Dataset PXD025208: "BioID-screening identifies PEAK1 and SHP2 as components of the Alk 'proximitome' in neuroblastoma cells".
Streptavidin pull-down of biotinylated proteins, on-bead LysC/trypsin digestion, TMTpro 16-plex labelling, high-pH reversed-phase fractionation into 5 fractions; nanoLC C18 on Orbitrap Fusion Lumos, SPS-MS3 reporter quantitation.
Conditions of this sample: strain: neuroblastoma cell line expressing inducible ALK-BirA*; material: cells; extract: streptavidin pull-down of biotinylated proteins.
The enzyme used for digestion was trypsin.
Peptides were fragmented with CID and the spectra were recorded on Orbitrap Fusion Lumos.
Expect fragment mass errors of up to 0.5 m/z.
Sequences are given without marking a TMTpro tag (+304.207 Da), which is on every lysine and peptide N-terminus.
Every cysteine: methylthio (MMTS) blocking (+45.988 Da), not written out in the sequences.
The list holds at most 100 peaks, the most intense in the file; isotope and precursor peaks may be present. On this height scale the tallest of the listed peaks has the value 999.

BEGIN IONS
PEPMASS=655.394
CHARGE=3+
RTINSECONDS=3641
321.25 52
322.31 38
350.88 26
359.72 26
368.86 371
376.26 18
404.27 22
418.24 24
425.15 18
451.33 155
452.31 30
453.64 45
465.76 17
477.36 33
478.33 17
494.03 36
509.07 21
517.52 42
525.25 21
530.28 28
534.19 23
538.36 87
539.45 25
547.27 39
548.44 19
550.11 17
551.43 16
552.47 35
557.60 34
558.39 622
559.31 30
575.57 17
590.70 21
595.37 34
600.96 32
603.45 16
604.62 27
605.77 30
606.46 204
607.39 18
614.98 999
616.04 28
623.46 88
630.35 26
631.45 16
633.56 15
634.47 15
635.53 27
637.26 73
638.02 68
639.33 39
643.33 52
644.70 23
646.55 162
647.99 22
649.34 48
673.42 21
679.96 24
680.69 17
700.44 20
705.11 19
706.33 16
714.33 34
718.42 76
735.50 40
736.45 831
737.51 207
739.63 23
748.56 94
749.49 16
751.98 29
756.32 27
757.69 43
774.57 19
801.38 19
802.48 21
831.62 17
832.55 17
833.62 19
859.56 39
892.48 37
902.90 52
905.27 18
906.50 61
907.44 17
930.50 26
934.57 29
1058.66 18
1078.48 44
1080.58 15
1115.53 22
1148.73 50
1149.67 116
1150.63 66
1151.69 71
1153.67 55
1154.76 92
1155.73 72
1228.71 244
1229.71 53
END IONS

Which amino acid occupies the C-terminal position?
Lysine (K)

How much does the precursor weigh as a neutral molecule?
By the relation M = (m/z − 1.00728) × 3, M is 1963.160 Da.

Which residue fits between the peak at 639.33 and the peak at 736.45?
The gap is 97.12, which matches proline (P), residue mass 97.05.

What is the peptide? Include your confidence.
STIPVQQGLPTSK
ID confidence: very strong

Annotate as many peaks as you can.
614.98 = b9++, 736.45 = y4, 558.39 = b8++, 368.86 = y4++, 1228.71 = b9, 737.51 = y4 13C, 606.46 = b3, 451.33 = y1, 748.56 = b12-H2O++, 538.36 = y2, 718.42 = y4-H2O, 906.50 = y6, 1229.71 = b9 13C, 639.33 = y3, 452.31 = y1 13C, 930.50 = b6, 539.45 = y2 13C, 679.96 = y10++, 802.48 = b5, 607.39 = b3 13C, 1058.66 = b7, 907.44 = y6 13C

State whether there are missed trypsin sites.
None present.

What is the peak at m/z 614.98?
You are looking at b9++ at m/z 614.98, which corresponds to the first 9 residues (STIPVQQGL), charge 2+.

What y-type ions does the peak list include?
y1, y2, y3, y4, y6 and y10.